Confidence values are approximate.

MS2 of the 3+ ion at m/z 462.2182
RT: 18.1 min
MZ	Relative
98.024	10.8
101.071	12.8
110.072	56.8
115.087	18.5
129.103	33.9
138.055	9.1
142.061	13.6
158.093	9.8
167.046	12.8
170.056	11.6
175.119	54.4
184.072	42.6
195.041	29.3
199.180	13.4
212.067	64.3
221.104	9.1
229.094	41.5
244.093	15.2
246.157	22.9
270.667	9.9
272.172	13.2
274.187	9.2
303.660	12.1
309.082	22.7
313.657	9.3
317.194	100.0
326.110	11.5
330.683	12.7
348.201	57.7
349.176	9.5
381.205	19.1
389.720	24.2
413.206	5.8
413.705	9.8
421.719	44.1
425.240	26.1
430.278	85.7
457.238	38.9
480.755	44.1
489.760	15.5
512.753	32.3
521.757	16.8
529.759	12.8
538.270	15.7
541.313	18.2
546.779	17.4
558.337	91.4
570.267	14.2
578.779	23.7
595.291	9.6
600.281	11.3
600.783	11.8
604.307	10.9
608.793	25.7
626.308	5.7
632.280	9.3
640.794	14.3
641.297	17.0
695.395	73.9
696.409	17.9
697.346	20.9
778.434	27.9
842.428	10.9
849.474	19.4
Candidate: NNNEAMHQIASR
Confidence in the match: 90%
Explained intensity: 27%
Backbone bonds with an ion: 5 of 11
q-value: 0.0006
Order not shown by the fragments: M6-S11
Annotation: 212.067: b2-NH3 | 110.072: imm. H | 175.119: y1 | 421.719: y7 2+ | 229.094: b2 | 457.238: y8 2+ | 512.753: y9-H2O 2+ | 578.779: y10 2+ | 521.757: y9 2+ | 570.267: y10-NH3 2+ | 101.071: imm. Q | 326.110: b3-NH3 | 842.428: y7 | 158.093: y1-NH3 | 413.206: y7-NH3 2+

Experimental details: The sample is from Burkholderia sp. H5.7(2011). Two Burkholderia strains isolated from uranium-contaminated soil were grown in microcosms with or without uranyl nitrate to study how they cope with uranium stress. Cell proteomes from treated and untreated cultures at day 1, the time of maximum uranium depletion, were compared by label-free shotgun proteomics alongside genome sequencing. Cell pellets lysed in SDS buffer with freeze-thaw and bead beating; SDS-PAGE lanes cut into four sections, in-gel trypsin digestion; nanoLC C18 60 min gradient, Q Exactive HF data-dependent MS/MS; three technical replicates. For digestion, trypsin was used.